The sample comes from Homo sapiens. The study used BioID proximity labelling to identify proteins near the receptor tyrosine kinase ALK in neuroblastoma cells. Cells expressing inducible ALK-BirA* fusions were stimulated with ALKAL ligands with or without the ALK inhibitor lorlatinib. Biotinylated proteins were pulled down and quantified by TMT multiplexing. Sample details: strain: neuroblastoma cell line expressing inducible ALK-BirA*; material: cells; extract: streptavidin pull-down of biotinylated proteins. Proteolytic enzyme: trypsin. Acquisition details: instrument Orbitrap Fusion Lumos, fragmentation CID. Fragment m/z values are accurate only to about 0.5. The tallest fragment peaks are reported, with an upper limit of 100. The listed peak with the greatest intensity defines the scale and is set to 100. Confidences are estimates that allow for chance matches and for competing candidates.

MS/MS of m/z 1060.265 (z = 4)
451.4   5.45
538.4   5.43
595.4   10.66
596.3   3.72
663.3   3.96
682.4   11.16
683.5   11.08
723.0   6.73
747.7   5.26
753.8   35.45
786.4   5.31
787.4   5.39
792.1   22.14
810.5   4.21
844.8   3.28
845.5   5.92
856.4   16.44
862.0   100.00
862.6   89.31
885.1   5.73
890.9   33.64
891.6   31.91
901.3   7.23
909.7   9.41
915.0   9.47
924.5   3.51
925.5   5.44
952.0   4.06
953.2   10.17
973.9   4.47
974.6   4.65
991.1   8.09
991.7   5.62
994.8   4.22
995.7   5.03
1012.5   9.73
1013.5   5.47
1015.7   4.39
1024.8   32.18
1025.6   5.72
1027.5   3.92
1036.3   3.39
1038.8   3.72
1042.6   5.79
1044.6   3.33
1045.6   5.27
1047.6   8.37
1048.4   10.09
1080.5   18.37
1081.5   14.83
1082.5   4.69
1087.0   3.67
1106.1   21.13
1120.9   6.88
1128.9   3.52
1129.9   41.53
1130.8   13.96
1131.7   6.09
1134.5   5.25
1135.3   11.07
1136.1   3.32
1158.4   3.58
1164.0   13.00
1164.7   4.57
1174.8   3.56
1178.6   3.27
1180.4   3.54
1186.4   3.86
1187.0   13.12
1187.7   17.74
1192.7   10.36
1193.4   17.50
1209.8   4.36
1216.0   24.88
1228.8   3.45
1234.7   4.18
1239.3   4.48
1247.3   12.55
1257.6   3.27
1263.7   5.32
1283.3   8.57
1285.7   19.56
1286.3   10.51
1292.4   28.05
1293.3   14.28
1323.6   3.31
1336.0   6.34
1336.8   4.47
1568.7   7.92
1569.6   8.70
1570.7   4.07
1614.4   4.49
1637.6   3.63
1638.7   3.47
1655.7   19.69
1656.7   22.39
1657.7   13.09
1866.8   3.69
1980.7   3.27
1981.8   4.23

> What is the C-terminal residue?
K, that is, lysine.

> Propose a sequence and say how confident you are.
GDVIDYSSSGVSTNDASPLDPITEEDEK[TMTpro]SDQSGSK[TMTpro]
Confidence: high

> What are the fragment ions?
451.4 is y1 | 538.4 is y2 | 595.4 is y3 | 682.4 is y4 | 810.5 is y5 | 925.5 is y6 | 1012.5 is y7 | 723.0 is y8(2+) | 909.7 is y11(2+) | 1129.9 is y15(2+) | 1292.4 is y18(2+) | 862.0 is y18(3+) | 1336.0 is y19(2+) | 890.9 is y19(3+) | 1164.0 is y28(3+) | 1192.7 is y29(3+) | 1247.3 is y30(3+) | 1285.7 is y31(3+) | 663.3 is b6 | 1080.5 is b11 | 1568.7 is b16 | 1655.7 is b17 | 1980.7 is b20 | 1283.3 is y18-18(2+) | 953.2 is y21(3+) or a10 | 991.1 is b20(2+) or y22(3+) | 1024.8 is y23(3+) or y13(2+) | 596.3 is y3 13C | 1013.5 is y7 13C | 1081.5 is b11 13C | 1569.6 is b16 13C | 1981.8 is b20 13C

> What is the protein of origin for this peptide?
Kinase D-interacting substrate of 220 kDa (KIDINS220, Q9ULH0), residues 1455 to 1489.

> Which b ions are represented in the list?
b6, b11, b16, b17 and b20.

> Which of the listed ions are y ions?
y1, y2, y3, y4, y5, y6, y7, y8, y11, y15, y18, y19, y28, y29, y30 and y31.

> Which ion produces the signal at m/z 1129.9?
m/z 1129.9 is labelled y15(2+), which refers to the last 15 residues (PITEEDEKSDQSGSK), charge 2+.